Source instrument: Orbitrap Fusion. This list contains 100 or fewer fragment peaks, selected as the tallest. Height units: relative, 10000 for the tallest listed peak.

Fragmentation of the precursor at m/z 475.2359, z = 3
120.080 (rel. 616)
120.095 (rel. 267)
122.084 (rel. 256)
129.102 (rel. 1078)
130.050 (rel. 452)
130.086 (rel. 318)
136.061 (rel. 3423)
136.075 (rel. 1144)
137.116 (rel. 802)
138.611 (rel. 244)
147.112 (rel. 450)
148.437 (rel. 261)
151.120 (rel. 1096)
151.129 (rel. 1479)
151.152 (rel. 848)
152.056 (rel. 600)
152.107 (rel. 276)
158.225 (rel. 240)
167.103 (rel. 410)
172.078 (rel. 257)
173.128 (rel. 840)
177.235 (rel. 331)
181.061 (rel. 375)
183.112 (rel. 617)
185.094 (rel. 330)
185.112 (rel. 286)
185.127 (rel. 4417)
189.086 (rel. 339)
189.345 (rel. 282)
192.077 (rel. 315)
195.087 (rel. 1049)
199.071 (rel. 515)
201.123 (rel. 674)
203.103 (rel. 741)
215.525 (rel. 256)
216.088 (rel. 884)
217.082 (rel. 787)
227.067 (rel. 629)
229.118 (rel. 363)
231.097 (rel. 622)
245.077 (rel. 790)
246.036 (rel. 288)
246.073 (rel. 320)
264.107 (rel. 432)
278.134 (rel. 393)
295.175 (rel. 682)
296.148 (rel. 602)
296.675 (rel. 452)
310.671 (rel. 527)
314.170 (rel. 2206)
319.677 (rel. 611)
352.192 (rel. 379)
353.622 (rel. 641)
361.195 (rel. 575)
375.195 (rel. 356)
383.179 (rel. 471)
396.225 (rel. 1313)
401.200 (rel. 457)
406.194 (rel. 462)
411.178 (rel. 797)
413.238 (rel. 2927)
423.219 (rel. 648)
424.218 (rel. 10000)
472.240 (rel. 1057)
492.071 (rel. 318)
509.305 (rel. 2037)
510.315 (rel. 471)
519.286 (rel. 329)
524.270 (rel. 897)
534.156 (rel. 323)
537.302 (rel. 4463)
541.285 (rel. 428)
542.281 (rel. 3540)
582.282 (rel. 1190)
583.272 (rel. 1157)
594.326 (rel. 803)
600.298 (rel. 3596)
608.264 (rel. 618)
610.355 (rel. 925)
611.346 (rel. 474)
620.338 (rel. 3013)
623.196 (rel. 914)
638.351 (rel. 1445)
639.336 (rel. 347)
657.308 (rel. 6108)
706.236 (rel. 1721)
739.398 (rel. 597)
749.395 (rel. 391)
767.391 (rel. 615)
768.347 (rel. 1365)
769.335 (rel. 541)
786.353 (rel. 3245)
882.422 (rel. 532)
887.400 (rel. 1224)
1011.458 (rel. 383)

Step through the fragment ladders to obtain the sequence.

The precursor is at m/z 475.2359, its charge is 3+, and its neutral mass is 1422.686 Da.

y ions in order from the C-terminus, measured from water plus a proton (19.018):
y1 185.127: +166.109 = R(+10.01)
y2 314.170: +129.043 = E
y3 413.238: +99.068 = V
y4 542.281: +129.043 = E
y5 657.308: +115.027 = D
y6 786.353: +129.045 = E
y7 887.400: +101.047 = T
Subtracting the last y ion from MH+: 536.29 = a gap (residues unknown)

b series from the N-terminal end, starting value H+ (1.007):
b? 295.175: +294.168 = a gap (residues unknown)
b? 424.218: +129.043 = E
b? 537.302: +113.084 = L/I
b? 638.351: +101.049 = T
b? 767.391: +129.040 = E
b? 882.422: +115.031 = D
b? 1011.458: +129.036 = E
From the end of the b ladder to the whole peptide (MH+, less water): 394.22 = a gap (residues unknown)

Reading, N- to C-terminus: <294.168>ELTEDEVER[Label:13C(6)15N(4)] (unresolved stretches are given as masses). Read L as L or I.

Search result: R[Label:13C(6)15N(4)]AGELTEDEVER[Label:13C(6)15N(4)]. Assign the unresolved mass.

Gap 294.168 -> R[Label:13C(6)15N(4)]AG (294.168)
The whole peptide comes to 1422.685 Da, against 1422.686 measured.

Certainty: secure
Ions assigned: y1 185.127, internal EV-CO 201.123, internal TE-CO 203.103, internal ED-CO 217.082, internal ED-H2O 227.067, internal EV 229.118, internal TE 231.097, internal ED 245.077, b3 295.175, b6-H2O++ 310.671, y2 314.170, b6++ 319.677, b7-H2O++ 375.195, a4 396.225, internal GELT 401.200, y3 413.238, b4 424.218, a5 509.305, a5 M+1 510.315, b5-H2O 519.286, y4-H2O 524.270, b5 537.302, y4 542.281, a6 610.355, b6-H2O 620.338, b6 638.351, y5 657.308, a7 739.398, b7 767.391, y6-H2O 768.347, y6 786.353, b8 882.422, y7 887.400, b9 1011.458